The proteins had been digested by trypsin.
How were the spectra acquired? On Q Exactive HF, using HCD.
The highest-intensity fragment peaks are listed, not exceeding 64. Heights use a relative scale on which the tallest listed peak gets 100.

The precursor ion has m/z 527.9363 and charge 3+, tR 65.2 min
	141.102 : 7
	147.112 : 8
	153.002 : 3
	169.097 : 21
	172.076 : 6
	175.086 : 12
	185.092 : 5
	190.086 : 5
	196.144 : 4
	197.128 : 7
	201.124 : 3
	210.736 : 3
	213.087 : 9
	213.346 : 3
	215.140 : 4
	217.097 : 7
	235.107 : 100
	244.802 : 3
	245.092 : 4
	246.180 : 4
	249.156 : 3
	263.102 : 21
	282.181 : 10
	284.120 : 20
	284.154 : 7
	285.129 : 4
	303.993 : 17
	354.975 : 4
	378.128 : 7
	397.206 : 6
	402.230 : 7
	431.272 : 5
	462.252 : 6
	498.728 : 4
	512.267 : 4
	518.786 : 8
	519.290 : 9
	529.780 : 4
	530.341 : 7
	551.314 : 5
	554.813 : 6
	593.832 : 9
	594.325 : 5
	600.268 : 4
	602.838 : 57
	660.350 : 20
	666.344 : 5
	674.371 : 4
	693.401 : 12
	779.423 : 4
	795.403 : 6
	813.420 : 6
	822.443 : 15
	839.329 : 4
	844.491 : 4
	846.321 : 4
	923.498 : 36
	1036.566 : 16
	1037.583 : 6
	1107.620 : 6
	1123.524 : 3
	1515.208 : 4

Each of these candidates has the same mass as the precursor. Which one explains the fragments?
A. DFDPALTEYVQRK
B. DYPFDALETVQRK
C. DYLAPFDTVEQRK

A, peptide DFDPALTEYVQRK.

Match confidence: 0.99
Assigned peaks: 235.107 [a2] | 602.838 [y10 2+] | 923.498 [y7] | 263.102 [b2] | 169.097 [int. PA] | 660.350 [y11 2+] | 1036.566 [y8] | 822.443 [y6] | 693.401 [y5] | 282.181 [int. PAL] | 593.832 [y10-H2O 2+] | 213.087 [int. DP] | 519.290 [y8 2+ iso1] | 518.786 [y8 2+] | 147.112 [y1] | 530.341 [y4] | 378.128 [b3] | 141.102 [int. PA-CO] | 197.128 [int. LT-H2O] | 402.230 [y10 3+] | 1107.620 [y9] | 462.252 [y7 2+] | 397.206 [int. DPAL] | 185.092 [int. DP-CO] | 431.272 [y3] | 594.325 [y10-NH3 2+] | 245.092 [b2-H2O] | 512.267 [int. PALTE] | 215.140 [int. LT]